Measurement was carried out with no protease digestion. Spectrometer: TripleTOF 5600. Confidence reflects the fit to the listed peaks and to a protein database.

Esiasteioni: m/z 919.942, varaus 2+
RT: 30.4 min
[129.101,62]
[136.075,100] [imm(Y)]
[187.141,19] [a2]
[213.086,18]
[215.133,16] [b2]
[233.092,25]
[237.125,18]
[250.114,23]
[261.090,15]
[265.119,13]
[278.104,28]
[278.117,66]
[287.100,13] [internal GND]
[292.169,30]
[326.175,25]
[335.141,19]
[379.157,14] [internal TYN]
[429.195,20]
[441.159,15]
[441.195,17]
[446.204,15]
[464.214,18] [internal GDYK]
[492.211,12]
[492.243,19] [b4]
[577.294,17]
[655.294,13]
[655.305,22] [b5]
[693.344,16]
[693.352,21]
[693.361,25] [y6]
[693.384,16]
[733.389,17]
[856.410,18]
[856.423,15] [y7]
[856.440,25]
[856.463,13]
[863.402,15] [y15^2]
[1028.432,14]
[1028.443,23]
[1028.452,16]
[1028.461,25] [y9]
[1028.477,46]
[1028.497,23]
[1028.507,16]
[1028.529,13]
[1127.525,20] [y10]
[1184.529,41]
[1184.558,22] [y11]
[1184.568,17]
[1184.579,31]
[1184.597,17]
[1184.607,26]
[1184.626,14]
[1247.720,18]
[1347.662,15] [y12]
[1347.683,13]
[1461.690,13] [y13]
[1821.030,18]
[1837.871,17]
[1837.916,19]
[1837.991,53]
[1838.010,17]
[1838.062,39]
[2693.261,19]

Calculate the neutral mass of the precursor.
Using (m/z − 1.00728) × 2, the mass is 1837.869 Da.

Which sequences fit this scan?
LTYNYGVGDYKLGNDF
Reliability: 0.99

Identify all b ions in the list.
b2, b4 and b5.

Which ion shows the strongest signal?
The m/z 136.075 peak is imm(Y), meaning the immonium ion of tyrosine.

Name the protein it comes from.
Glyoxalase domain-containing protein 4 (GLOD4, Q9HC38), residues 86 to 101.